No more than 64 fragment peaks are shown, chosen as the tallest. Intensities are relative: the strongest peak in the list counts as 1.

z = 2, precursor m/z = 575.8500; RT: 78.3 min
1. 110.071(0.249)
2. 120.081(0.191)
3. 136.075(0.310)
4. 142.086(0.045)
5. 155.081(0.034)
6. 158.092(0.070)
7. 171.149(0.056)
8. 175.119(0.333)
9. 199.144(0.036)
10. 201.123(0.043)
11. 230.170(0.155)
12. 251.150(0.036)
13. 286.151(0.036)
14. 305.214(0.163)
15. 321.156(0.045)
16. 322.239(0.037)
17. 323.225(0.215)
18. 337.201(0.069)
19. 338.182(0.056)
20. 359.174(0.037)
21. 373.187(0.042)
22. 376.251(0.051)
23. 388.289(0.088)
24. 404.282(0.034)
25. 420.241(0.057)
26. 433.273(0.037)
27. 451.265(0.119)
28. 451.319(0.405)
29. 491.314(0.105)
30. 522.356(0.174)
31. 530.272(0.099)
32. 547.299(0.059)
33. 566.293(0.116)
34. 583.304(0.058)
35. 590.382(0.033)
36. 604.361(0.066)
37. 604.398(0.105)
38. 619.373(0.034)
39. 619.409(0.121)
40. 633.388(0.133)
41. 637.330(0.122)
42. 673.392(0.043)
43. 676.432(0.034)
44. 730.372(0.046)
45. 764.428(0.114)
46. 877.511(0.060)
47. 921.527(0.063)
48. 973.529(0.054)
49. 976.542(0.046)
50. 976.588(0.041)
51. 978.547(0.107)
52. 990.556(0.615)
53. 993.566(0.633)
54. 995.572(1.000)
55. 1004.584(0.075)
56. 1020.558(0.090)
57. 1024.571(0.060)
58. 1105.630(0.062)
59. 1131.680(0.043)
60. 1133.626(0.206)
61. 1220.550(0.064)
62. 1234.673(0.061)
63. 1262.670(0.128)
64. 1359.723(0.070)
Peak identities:
  175.119 y1
  633.388 b3
  764.428 b4
  877.511 b5
  976.588 b6
  158.092 y1-NH3
  305.214 tag ion
Hits:
1. [TMTpro]-TINMLVR [90%]
Modifications: a TMTpro tag on the N-terminus; Formula: C44[13C]7H92N12[15N]2O13S; Precursor mass error: -0.9 ppm; Intensity explained: 11%; Cleavages seen: 4 of 6; Source protein: Lanosterol synthase (Lss, Q8BLN5); Organism: Mus musculus; Measured neutral mass: 1149.685 Da

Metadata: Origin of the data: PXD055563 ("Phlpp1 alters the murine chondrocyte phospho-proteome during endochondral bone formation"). Organism: Mus musculus. Recorded for this sample: material: chondrocytes; extract: total protein (unenriched); fraction: 02. The protease here was trypsin. Acquisition instrument: Orbitrap Fusion Lumos.